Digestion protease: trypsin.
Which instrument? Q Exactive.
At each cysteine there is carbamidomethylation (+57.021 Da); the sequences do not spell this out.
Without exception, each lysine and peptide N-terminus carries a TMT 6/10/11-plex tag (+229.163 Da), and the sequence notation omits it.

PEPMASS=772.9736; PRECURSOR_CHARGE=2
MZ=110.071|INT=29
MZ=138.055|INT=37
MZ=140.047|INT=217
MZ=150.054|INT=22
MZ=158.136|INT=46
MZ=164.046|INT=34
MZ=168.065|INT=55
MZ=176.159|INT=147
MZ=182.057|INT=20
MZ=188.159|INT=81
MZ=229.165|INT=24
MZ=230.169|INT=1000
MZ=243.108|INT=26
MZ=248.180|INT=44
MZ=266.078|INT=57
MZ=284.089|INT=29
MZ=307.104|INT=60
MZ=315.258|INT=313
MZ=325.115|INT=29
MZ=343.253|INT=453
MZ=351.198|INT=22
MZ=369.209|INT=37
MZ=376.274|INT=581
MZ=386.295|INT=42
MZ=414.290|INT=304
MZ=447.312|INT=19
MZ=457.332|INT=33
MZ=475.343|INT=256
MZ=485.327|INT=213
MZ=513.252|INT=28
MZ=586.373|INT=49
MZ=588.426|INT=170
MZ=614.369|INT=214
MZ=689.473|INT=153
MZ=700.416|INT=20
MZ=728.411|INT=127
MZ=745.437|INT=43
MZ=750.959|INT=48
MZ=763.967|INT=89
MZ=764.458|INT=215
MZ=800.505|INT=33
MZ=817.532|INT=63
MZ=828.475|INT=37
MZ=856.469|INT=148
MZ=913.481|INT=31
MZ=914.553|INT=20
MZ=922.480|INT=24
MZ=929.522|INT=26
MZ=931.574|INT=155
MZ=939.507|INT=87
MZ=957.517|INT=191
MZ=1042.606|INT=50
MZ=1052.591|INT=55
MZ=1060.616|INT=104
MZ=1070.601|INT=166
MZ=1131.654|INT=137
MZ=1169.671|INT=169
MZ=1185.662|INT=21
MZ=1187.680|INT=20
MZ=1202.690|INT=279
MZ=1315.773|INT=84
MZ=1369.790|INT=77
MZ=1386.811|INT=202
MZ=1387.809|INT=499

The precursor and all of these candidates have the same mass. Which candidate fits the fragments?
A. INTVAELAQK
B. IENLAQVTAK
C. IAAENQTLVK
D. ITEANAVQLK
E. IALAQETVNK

C fits best.

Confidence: secure, 99%
Identified fragments: 230.169: cleaved tag | 243.108: internal-NQ | 315.258: a1+ | 343.253: b1+ | 376.274: y1+ | 386.295: a2+ | 414.290: b2+ | 457.332: a3+ | 475.343: y2+ | 485.327: b3+ | 586.373: a4+ | 588.426: y3+ | 614.369: b4+ | 689.473: y4+ | 700.416: a5+ | 728.411: b5+ | 763.967: p-H2O++ | 764.458: p-NH3++ | 800.505: y5-NH3+ | 817.532: y5+ | 828.475: a6+ | 856.469: b6+ | 914.553: y6-NH3+ | 929.522: a7+ | 931.574: y6+ | 939.507: b7-H2O+ | 957.517: b7+ | 1042.606: y7-H2O+ | 1052.591: b8-H2O+ | 1060.616: y7+ | 1070.601: b8+ | 1131.654: y8+ | 1169.671: b9+ | 1185.662: y9-NH3+ | 1202.690: y9+